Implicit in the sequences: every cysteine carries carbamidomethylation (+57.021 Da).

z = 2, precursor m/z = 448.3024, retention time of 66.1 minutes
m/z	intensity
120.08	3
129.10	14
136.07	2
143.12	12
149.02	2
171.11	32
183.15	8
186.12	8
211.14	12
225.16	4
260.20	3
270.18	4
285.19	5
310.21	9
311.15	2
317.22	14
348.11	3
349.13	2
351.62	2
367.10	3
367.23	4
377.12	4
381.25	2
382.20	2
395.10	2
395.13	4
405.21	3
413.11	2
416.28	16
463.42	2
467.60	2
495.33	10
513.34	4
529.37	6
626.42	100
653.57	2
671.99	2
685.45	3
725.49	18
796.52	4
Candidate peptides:
1. VAVPLVGKL - high
Formula: C43H78N10O10
Explained intensity: 80%
Cleavages seen: 7 of 8
Protein: Derlin-1 (DERL1, Q9BUN8)
Location: 23-31
Annotated peaks:
mz,ion
260.20,y2
317.22,y3
416.28,y4
529.37,y5
626.42,y6
725.49,y7
796.52,y8
171.11,b2
270.18,b3
367.23,b4
143.12,a2
183.15,int(PL-CO)
186.12,int(GK)
211.14,int(PL)
285.19,int(VGK)
310.21,int(VPL)
381.25,int(AVPL)
495.33,int(PLVGK)

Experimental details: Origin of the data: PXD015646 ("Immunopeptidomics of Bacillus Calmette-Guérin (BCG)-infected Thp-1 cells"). The sample: organism: Homo sapiens infected with Mycobacterium bovis BCG; strain: THP-1; material: macrophage-like cells (PMA-differentiated); treatment: infection with BCG-GFP; extract: HLA class I-bound peptides (W6/32 immunoprecipitation); fraction: pooled even HPLC fractions. Protease treatment was omitted before the peptides were measured. Instrument for these spectra: Orbitrap Fusion Lumos.